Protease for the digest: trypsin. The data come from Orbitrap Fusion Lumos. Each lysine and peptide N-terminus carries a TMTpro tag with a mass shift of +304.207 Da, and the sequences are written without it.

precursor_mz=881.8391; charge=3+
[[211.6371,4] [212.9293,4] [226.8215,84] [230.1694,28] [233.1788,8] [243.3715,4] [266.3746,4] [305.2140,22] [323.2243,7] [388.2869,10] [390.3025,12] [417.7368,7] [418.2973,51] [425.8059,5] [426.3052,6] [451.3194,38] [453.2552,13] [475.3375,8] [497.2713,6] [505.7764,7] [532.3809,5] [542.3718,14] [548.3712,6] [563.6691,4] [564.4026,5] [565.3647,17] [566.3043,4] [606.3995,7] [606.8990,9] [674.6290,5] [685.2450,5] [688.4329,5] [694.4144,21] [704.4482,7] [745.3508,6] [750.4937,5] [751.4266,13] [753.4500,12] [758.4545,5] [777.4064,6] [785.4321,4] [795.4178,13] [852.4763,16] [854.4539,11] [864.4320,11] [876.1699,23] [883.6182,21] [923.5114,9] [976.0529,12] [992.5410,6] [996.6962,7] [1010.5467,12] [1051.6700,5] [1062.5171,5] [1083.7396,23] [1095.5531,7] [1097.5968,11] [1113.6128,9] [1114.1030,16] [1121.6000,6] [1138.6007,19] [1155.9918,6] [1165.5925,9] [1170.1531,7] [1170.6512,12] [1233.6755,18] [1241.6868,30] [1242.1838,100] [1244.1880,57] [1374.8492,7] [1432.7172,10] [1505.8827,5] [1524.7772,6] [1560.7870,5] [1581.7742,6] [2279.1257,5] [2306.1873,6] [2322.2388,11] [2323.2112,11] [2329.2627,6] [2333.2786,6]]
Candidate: LFEGTASQMYQSLKK
Confidence in the match: confident
Chemical formula: C101[13C]21H198N22[15N]6O33S | Monoisotopic mass: 2642.4923 Da | Precursor mass error: +1.2 ppm | Backbone bonds with an ion: 14 of 14 | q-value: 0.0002 | Measured neutral mass: 2642.495 Da | Residues whose order the peaks leave open: none
Ions assigned:
* 451.3194 = y1
* 883.6182 = y2
* 996.6962 = y3
* 1083.7396 = y4
* 542.3718 = y4++
* 606.3995 = y5++
* 1374.8492 = y6
* 1505.8827 = y7
* 753.4500 = y7++
* 1113.6128 = y14++
* 418.2973 = b1
* 565.3647 = b2
* 694.4144 = b3
* 751.4266 = b4
* 852.4763 = b5
* 923.5114 = b6
* 1010.5467 = b7
* 1138.6007 = b8
* 1432.7172 = b10
* 992.5410 = b7-H2O
* 390.3025 = a1
* 876.1699 = precursor-NH3+++
* 305.2140 = tag ion
* 606.8990 = y5++ 13C